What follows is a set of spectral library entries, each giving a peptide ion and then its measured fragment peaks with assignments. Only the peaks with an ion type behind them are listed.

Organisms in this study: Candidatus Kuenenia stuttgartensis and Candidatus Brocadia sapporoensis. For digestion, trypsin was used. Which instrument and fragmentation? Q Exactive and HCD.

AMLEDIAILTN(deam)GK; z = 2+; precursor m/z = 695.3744
102.056 233 imm(E)
104.054 222 imm(M)
129.103 999 y1-H2O
130.087 250 y1-NH3
147.113 309 y1
175.091 787 a2
186.124 138 y2-H2O
203.086 836 b2
204.136 360 y2
300.154 162 int DIA
316.172 129 b3
319.162 424 y3
358.163 344 int LED
402.202 122 y4-H2O
413.241 102 int DIAI
420.211 461 y4
429.197 156 int EDIA
533.297 355 y5
646.384 157 y6
717.417 304 y7
945.529 200 y9
1074.575 131 y10
Confidence in the match: 0.99